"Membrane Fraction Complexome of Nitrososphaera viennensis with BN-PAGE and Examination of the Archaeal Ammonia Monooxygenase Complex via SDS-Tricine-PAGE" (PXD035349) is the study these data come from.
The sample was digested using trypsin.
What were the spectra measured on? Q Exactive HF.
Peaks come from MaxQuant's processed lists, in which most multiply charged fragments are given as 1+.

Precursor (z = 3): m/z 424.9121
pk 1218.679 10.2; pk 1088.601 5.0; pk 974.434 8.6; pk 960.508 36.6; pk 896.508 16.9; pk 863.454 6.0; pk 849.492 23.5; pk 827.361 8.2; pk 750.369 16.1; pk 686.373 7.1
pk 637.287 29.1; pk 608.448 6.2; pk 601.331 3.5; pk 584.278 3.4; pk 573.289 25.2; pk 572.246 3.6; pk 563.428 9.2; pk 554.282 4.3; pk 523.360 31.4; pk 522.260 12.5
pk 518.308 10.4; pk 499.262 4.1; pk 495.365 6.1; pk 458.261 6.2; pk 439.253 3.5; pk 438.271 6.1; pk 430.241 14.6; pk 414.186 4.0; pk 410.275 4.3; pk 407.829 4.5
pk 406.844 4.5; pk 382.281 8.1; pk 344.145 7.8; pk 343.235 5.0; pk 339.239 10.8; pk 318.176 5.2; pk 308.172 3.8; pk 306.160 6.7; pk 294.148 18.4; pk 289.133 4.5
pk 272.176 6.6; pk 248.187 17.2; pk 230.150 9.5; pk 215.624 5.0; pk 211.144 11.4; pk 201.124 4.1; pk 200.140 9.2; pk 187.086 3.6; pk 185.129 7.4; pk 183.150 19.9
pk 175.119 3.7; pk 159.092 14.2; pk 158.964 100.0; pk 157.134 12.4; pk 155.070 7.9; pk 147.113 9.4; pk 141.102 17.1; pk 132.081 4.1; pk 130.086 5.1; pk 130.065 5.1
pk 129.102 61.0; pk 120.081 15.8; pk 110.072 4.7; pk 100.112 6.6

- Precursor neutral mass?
  Evaluating 3 × (m/z − 1.00728) gives 1271.714 Da.

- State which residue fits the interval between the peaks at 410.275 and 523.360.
  The step is 113.085; leucine or isoleucine (L/I) has residue mass 113.084 and matches it.

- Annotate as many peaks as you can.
  m/z 147.11: y1 +K
m/z 294.15: y2 +M(ox)
m/z 522.26: y4 +DI
m/z 637.29: y5 +D
m/z 750.37: y6 +I
m/z 863.45: y7 +I
m/z 960.51: y8 +P
m/z 1088.60: y9 +K
m/z 185.13: b2 +LA
m/z 410.28: b4 +KP
m/z 523.36: b5 +I
m/z 129.10: y1-H2O
m/z 130.09: y1-NH3
m/z 230.15: y2-CH4SO
m/z 343.24: y3-CH4SO
m/z 458.26: y4-CH4SO
m/z 573.29: y5-CH4SO
m/z 686.37: y6-CH4SO
m/z 896.51: y8-CH4SO
m/z 157.13: a2
m/z 382.28: a4
m/z 495.37: a5
m/z 339.24: internal KPI
m/z 344.15: internal IDD
m/z 439.25: internal PIID
m/z 554.28: internal PIIDD

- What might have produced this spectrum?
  {"LAKPIIDDIM(ox)K": "firm"}